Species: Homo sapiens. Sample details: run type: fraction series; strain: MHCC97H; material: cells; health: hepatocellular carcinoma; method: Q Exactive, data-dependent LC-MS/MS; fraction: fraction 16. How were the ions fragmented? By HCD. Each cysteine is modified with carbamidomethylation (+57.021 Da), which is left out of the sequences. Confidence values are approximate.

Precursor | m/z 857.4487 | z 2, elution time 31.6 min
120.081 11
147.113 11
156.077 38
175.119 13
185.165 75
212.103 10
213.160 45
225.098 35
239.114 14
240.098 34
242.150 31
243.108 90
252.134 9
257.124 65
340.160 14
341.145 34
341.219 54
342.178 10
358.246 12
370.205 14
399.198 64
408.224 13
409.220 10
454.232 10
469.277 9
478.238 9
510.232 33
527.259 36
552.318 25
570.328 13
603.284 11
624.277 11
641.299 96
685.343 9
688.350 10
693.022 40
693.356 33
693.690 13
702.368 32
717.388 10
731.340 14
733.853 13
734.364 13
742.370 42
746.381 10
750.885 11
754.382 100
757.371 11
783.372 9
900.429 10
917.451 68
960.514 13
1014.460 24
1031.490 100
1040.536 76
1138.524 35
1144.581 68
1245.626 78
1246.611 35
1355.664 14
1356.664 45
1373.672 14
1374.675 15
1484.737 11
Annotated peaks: 156.077 is y1, 243.108 is y2, 342.178 is y3, 399.198 is y4, 527.259 is y5, 641.299 is y6, 754.382 is y7, 917.451 is y8, 1031.490 is y9, 1144.581 is y10, 1245.626 is y11, 1373.672 is y12, 213.160 is b2, 341.219 is b3, 469.277 is b4, 570.328 is b5, 960.514 is b8, 225.098 is y2-H2O, 510.232 is y5-NH3, 624.277 is y6-NH3, 900.429 is y8-NH3, 1014.460 is y9-NH3, 1355.664 is y12-H2O, 1356.664 is y12-NH3, 742.370 is y13-H2O++, 552.318 is b5-H2O, 185.165 is a2, 242.150 is int(LQ), 257.124 is int(QQ), 1374.675 is y12 13C
Proposed sequence: VLQQTLNYINQGVSH
ID confidence: confident
Mods: none | Chemical formula: C75H120N22O24 | Theoretical neutral mass: 1712.8846 Da | Precursor error: -1.0 ppm | Matched intensity: 68% | Protein: Importin-7 (IPO7, O95373) | Protein's organism: Homo sapiens | Residues whose order the peaks leave open: V1-L2